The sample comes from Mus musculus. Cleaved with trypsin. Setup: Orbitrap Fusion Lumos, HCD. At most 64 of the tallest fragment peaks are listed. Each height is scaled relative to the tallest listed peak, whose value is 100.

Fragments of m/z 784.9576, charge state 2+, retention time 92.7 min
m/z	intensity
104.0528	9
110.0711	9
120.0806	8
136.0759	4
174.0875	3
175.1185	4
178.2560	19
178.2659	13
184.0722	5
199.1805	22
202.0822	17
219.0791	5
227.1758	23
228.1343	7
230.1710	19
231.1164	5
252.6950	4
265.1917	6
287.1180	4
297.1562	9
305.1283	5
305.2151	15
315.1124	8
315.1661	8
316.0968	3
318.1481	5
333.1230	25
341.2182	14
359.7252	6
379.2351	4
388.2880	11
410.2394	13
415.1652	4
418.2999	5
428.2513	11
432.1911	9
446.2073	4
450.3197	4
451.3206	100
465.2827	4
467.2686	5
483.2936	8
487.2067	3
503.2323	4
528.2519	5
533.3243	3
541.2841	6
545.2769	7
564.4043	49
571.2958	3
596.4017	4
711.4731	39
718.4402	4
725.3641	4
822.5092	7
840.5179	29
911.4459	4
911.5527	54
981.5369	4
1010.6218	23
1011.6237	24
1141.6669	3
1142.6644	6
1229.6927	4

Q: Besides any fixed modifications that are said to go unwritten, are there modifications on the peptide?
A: Yep: a TMTpro tag on K11.

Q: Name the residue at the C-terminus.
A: K, lysine.

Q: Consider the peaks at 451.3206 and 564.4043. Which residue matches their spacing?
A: With a residue mass of 113.0841, leucine or isoleucine (L/I) matches the gap of 113.0837.

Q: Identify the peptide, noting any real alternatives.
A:
  LINSMVAEFLK(+304.21), 99%

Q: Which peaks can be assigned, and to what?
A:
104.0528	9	Imm-M
110.0711	9	n/a
120.0806	8	Imm-F
136.0759	4	n/a
174.0875	3	internal NS-CO
175.1185	4	n/a
178.2560	19	n/a
178.2659	13	n/a
184.0722	5	internal NS-H2O
199.1805	22	a2
202.0822	17	internal NS
219.0791	5	internal SM
227.1758	23	b2
228.1343	7	internal IN
230.1710	19	n/a
231.1164	5	internal MV
252.6950	4	n/a
265.1917	6	n/a
287.1180	4	n/a
297.1562	9	internal INS-H2O
305.1283	5	n/a
305.2151	15	tag ion
315.1124	8	internal NSM-H2O
315.1661	8	internal INS
316.0968	3	n/a
318.1481	5	internal SMV
333.1230	25	internal NSM
341.2182	14	b3
359.7252	6	n/a
379.2351	4	n/a
388.2880	11	n/a
410.2394	13	b4-H2O
415.1652	4	n/a
418.2999	5	n/a
428.2513	11	b4
432.1911	9	internal NSMV
446.2073	4	internal INSM
450.3197	4	n/a
451.3206	100	y1
465.2827	4	n/a
467.2686	5	n/a
483.2936	8	n/a
487.2067	3	n/a
503.2323	4	n/a
528.2519	5	n/a
533.3243	3	n/a
541.2841	6	b5-H2O
545.2769	7	n/a
564.4043	49	y2
571.2958	3	n/a
596.4017	4	n/a
711.4731	39	y3
718.4402	4	n/a
725.3641	4	n/a
822.5092	7	y4-H2O
840.5179	29	y4
911.4459	4	n/a
911.5527	54	y5
981.5369	4	n/a
1010.6218	23	y6
1011.6237	24	y6 isotope
1141.6669	3	y7
1142.6644	6	n/a
1229.6927	4	n/a

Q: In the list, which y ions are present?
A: y1, y2, y3, y4, y5, y6 and y7.

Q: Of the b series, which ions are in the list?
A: b2, b3 and b4.

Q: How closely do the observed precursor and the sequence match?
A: The expected m/z is 784.9557, making the error +2.4 ppm.